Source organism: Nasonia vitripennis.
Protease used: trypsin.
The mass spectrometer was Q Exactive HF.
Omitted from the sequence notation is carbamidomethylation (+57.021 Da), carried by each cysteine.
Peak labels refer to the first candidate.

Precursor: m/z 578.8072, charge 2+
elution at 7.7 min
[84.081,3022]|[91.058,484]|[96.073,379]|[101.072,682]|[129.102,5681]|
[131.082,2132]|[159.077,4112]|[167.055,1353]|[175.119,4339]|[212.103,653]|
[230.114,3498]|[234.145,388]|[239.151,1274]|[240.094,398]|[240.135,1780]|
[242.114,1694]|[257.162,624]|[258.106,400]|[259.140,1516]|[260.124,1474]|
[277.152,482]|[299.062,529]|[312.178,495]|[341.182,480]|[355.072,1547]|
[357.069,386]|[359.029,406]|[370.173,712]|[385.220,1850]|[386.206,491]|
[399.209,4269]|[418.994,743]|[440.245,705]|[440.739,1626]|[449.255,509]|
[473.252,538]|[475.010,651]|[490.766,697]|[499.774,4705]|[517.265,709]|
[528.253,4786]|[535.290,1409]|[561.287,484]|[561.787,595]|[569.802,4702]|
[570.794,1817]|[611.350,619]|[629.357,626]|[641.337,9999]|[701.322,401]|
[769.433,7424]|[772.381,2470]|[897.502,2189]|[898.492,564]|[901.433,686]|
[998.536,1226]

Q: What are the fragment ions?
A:
* 175.119 = y1+
* 312.178 = y2+
* 399.209 = y3+
* 528.253 = y4+
* 641.337 = y5+
* 769.433 = y6+
* 385.220 = y6++
* 897.502 = y7+
* 449.255 = y7++
* 998.536 = y8+
* 499.774 = y8++
* 535.290 = y9++
* 159.077 = b2+
* 260.124 = b3+
* 629.357 = b6+
* 440.245 = y7-H2O++
* 440.739 = y7-NH3++
* 490.766 = y8-H2O++
* 242.114 = b3-H2O+
* 370.173 = b4-H2O+
* 611.350 = b6-H2O+
* 131.082 = a2+
* 569.802 = precursor-H2O++
* 212.103 = internal TQ-H2O
* 230.114 = internal TQ
* 84.081 = K-NH3 immonium
* 101.072 = Q immonium

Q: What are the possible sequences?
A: SATQKLESHR
Confidence: 99%
Likely interfering peptide: KQEPSAPDASK (2+, m/z 579.29): y2+ 234.145, b2+ 257.162, b3+ 386.206, y5+ 517.265, y8+ 772.381, y9+ 901.433